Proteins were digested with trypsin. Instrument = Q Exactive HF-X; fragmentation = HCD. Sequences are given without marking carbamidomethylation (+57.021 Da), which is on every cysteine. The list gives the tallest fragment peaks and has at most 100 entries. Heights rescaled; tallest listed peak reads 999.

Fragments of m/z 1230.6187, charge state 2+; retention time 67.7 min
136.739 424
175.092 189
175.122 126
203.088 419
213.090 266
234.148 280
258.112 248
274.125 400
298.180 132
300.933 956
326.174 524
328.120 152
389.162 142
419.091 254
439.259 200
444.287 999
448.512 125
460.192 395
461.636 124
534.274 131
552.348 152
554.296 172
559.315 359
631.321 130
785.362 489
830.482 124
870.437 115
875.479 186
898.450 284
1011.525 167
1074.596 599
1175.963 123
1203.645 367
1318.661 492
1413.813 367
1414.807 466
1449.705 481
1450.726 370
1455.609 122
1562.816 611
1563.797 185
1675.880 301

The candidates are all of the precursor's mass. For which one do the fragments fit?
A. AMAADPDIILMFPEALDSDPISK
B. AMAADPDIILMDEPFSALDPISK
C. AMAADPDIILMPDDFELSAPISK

Best fit: B
Matches among the b and y ions: 12 for A, 14 for B and 11 for C.

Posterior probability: 99%
Ions assigned:
175.092 → a2
203.088 → b2
213.090 → internal DP
234.148 → y2
258.112 → internal AAD
274.125 → b3
298.180 → internal PIS
326.174 → internal PDI
328.120 → internal DPD
439.259 → internal PDII
444.287 → y4
460.192 → b5
552.348 → internal PDIIL
559.315 → y5
631.321 → internal PFSALD
785.362 → b8
830.482 → y8
898.450 → b9
1011.525 → b10
1074.596 → y10
1203.645 → y11
1318.661 → y12
1449.705 → y13
1562.816 → y14
1675.880 → y15